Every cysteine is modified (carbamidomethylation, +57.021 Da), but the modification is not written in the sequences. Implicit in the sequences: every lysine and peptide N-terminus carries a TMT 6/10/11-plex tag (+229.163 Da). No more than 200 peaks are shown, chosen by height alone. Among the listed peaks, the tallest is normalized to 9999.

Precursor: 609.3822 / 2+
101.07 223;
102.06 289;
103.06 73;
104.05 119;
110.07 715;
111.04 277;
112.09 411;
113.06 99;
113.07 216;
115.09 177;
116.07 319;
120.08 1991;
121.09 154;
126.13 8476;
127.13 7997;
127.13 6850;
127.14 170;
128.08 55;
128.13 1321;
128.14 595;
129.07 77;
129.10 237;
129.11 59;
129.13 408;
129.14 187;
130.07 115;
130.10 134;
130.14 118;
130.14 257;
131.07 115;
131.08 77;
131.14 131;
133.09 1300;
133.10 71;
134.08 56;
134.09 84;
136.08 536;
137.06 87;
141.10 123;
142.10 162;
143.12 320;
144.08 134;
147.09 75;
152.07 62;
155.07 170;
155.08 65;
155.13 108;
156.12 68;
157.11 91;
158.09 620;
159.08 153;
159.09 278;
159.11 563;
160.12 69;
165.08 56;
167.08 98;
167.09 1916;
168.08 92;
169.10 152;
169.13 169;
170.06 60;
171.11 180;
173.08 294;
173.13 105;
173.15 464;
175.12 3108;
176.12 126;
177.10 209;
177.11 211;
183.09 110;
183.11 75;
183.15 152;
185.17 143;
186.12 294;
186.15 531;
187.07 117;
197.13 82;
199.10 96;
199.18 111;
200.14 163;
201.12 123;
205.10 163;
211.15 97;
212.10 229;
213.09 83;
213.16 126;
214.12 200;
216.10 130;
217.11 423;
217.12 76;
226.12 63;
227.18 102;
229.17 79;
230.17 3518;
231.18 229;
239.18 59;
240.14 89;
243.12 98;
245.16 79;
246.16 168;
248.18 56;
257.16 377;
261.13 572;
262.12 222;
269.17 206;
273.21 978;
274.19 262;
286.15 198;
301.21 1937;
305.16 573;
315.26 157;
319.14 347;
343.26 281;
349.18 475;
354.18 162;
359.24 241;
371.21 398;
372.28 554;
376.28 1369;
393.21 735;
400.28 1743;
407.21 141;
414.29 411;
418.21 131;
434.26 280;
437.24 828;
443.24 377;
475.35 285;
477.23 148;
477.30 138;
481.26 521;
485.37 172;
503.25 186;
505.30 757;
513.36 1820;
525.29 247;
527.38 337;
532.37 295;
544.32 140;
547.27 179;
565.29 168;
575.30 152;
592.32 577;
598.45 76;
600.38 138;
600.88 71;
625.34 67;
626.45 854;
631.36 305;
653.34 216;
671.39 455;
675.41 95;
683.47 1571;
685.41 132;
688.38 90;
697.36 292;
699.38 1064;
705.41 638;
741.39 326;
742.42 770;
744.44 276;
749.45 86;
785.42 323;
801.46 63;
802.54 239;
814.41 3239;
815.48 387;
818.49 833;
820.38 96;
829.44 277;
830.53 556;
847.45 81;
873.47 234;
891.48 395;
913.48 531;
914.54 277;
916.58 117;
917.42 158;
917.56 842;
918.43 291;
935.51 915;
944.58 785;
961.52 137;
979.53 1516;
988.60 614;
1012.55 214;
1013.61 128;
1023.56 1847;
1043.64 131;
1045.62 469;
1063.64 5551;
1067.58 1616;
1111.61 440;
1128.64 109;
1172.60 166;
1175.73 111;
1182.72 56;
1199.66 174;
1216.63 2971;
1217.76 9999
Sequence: AVIIGFNVR (near certain, 99%)
PTMs: only the fixed ones
Chemical formula: C54[13C]4H97N14[15N]O13
Calculated mass: 1216.7495 Da
Mass error: +0.3 ppm
Matched intensity: 54%
Bonds covered: 8 of 8
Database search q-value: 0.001
From protein: Translation initiation factor IF-2 (infB, Q0K9B9)
Observed mass: 1216.750 Da
Order taken from the database: none
Fragment annotation:
112.09: imm R-NH3
120.08: imm F
121.09: imm F 13C
126.13: reporter
127.13: reporter
127.13: reporter
127.14: reporter
128.13: reporter
128.14: reporter
129.11: imm R
129.13: reporter
129.14: reporter
130.14: reporter
130.14: reporter
131.14: reporter
157.11: y1-H2O+
158.09: y1-NH3+
175.12: y1+
176.12: y1+ 13C
230.17: cleaved tag
231.18: cleaved tag 13C
257.16: y2-NH3+
273.21: a1+
274.19: y2+
301.21: b1+
319.14: int(GFN)
371.21: y3-NH3+
372.28: a2+
400.28: b2+
418.21: int(GFNV)
485.37: a3+
513.36: b3+
575.30: y5-NH3+
592.32: y5+
598.45: a4+
600.38: parent-H2O++
626.45: b4+
683.47: b5+
688.38: y6-NH3+
705.41: y6+
801.46: y7-NH3+
802.54: a6+
818.49: y7+
830.53: b6+
916.58: a7+
917.56: y8+
944.58: b7+
1043.64: b8+
1217.76: parent+

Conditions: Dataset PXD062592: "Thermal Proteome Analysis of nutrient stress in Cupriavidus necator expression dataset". Biological source: Cupriavidus necator H16. Conditions of this sample: strain: H16; material: cells. Cleaved with trypsin. MS/MS acquired on Q Exactive. Processing: isotope clusters collapsed and converted to charge 1; other peaks left as measured.